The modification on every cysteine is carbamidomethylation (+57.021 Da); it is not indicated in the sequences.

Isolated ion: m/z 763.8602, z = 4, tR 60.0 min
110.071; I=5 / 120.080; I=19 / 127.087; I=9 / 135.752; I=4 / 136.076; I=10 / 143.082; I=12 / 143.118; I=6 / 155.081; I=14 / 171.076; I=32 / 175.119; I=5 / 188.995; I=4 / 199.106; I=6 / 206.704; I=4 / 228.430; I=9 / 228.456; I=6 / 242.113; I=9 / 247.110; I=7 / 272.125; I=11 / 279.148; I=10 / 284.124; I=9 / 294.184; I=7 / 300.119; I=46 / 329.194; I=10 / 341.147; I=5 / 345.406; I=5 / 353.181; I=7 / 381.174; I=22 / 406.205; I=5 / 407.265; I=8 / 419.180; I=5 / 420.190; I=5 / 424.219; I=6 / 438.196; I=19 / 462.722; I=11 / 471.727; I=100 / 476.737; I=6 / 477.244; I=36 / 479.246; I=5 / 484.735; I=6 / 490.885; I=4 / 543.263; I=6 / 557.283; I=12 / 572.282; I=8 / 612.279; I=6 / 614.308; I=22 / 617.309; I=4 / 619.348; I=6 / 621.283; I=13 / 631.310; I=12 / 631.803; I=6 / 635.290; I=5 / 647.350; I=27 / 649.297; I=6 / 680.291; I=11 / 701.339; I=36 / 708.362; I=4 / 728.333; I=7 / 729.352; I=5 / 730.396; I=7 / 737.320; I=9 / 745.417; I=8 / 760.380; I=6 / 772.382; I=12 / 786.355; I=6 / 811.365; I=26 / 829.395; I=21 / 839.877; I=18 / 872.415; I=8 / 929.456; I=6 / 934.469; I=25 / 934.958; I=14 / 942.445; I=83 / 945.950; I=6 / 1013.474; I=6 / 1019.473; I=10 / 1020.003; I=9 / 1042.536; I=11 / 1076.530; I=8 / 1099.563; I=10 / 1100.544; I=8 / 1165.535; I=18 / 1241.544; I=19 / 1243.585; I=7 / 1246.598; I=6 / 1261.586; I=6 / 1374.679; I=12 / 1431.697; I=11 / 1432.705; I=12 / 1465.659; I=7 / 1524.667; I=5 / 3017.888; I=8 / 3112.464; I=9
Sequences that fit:
#1 GLPGPPGAP(ox)GPQGFQGPPGEP(ox)GEP(ox)GASGPMGPR | 0.65
#2 another sequence or form | 0.35
Observed mass: 3051.412 Da
Fragment annotation: [(471.727, "y10++"), (942.445, "y10"), (300.119, "internal GEP(ox)"), (701.339, "y7"), (477.244, "internal PGPPGA"), (171.076, "internal P(ox)G"), (647.350, "b8"), (811.365, "y17++"), (614.308, "y6"), (381.174, "internal PPGE"), (829.395, "y9"), (120.080, "F immonium"), (1241.544, "y13"), (839.877, "y18++"), (155.081, "internal PG"), (621.283, "y13++"), (143.082, "internal P(ox)G-CO"), (772.382, "y8"), (1432.705, "b16 M+1"), (1374.679, "b15"), (557.283, "y5"), (1431.697, "b16"), (462.722, "y10-H2O++"), (1042.536, "b12"), (1099.563, "b13"), (329.194, "y3"), (279.148, "y5++"), (127.087, "internal PG-CO"), (242.113, "internal GAP(ox)"), (284.124, "internal PGE"), (143.118, "a2"), (612.279, "y13-H2O++"), (175.119, "y1"), (1524.667, "y16"), (406.205, "internal PGPPG")]

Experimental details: The biological material was derived from Rattus norvegicus. Experimental condition: material: decellularized polycaprolactone fiber reinforced biotube. For digestion, trypsin was used. Fragmentation by HCD; spectra measured on Orbitrap Fusion.